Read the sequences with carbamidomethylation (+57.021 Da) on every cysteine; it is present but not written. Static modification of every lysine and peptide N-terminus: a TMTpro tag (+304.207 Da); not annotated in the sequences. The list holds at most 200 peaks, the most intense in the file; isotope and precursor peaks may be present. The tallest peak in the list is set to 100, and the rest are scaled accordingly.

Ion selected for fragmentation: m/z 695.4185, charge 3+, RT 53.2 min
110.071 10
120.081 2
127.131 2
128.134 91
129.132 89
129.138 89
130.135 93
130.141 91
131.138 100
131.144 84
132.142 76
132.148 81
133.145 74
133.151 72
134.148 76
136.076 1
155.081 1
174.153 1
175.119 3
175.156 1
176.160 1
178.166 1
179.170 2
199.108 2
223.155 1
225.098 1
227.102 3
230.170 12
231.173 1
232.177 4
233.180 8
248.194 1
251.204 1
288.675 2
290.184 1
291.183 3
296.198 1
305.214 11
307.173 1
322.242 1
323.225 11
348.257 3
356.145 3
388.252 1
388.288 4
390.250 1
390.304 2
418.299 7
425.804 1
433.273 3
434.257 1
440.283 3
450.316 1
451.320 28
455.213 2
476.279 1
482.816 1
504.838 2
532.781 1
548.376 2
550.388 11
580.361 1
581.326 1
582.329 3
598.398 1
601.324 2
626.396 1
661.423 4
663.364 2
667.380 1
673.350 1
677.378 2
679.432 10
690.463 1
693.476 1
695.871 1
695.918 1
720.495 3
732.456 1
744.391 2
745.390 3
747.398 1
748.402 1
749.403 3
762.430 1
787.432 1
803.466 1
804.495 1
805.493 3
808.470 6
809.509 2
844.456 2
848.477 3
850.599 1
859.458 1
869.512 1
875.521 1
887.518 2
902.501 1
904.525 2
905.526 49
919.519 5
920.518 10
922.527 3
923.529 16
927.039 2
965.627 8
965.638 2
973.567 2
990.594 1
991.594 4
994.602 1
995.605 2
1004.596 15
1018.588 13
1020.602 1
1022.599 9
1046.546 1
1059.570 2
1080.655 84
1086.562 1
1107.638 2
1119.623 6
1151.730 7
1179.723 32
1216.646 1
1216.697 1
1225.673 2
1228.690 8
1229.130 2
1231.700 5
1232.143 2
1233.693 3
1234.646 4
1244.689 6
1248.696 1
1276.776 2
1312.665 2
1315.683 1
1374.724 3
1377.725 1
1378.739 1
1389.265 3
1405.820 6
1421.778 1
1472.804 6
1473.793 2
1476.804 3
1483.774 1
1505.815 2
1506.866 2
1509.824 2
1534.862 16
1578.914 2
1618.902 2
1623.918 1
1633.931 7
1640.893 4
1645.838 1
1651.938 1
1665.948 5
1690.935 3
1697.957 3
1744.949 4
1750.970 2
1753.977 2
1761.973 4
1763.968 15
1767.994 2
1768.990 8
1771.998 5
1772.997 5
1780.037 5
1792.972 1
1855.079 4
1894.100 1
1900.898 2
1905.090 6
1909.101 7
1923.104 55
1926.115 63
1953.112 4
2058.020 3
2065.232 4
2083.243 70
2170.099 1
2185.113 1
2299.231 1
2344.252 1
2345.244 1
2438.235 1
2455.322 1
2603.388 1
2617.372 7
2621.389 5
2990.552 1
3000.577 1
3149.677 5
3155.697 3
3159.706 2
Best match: LKDDVPEEVK
Reliability: 0.99
Not ruled out: none close
Mods: only the fixed ones
Theoretical neutral mass: 2083.2347 Da
Mass error: -0.5 ppm
Intensity explained: 69%
Cleavages seen: 9 of 9
Source protein: Mitochondrial tRNA methylthiotransferase CDK5RAP1 (Cdk5rap1, Q9JLH6)
Residues: 469-478
Taxon: Rattus norvegicus
What each peak is: 131.138 = reporter; 130.135 = reporter; 128.134 = reporter; 130.141 = reporter; 129.132 = reporter; 129.138 = reporter; 131.144 = reporter; 1080.655 = b4; 132.148 = reporter; 132.142 = reporter; 134.148 = reporter; 133.145 = reporter; 133.151 = reporter; 905.526 = y5; 1179.723 = b5; 451.320 = y1; 1534.862 = b8; 1004.596 = y6; 305.214 = cleaved tag; 550.388 = y2; 679.432 = y3; 965.627 = b3; 1151.730 = a5; 1633.931 = b9; 418.299 = b1; 1405.820 = b7; 1119.623 = y7; 808.470 = y4; 661.423 = y3-H2O; 1234.646 = y8; 356.145 = internal PEE; 887.518 = y5-H2O; 390.304 = a1; 1276.776 = b6; 1506.866 = a8; 127.131 = reporter; 455.213 = internal VPEE; 663.364 = internal KDD; 1216.646 = y8-H2O; 425.804 = b2^2+; 850.599 = b2; 762.430 = internal KDDV

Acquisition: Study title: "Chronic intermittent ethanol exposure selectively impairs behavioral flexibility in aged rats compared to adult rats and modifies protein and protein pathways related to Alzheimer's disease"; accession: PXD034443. Taxon: Rattus norvegicus. Sample conditions: material: hippocampus; time: aged (70 weeks old at start); tmt mix: ethanol gavage and water gavage rats; fraction: 1. For digestion, trypsin was used. Recorded on Q Exactive HF.